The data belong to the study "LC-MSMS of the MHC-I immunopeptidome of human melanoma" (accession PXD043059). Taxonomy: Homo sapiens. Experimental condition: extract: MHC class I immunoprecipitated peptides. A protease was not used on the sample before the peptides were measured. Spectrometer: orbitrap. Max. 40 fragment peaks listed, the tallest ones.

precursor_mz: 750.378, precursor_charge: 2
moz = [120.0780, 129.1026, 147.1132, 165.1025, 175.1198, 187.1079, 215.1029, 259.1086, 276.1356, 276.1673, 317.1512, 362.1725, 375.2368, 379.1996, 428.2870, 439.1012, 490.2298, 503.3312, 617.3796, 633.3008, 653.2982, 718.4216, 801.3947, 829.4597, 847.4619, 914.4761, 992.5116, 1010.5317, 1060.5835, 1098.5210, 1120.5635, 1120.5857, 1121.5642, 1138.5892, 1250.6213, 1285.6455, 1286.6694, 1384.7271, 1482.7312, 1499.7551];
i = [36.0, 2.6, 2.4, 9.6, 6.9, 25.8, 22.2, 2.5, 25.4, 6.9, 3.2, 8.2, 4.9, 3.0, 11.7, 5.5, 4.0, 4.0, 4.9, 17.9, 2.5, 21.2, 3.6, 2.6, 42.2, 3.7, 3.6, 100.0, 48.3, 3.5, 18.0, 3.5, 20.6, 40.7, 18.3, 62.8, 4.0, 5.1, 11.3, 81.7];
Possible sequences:
- DVFQYETNKVTR [very strong, 99%]
Mods: none
Chemical formula: C66H102N18O22
Matched intensity: 70%
Cleavages seen: 11 of 11
Protein match: P2X purinoceptor 7 (P2RX7, Q99572)
Protein positions: 9-20
Measured neutral mass: 1498.741 Da
Order not shown by the fragments: none
Fragment ions:
y1 175.1198
a2 187.1079
b2 215.1029
internal-FQ 276.1356
y2 276.1673
b3 362.1725
y3 375.2368
b4 490.2298
y4 503.3312
y5 617.3796
b5 653.2982
y6 718.4216
y7-H2O 829.4597
y7 847.4619
y8-H2O 992.5116
y8 1010.5317
y9-NH3 1121.5642
y9 1138.5892
y10 1285.6455
y11 1384.7271
parent 1499.7551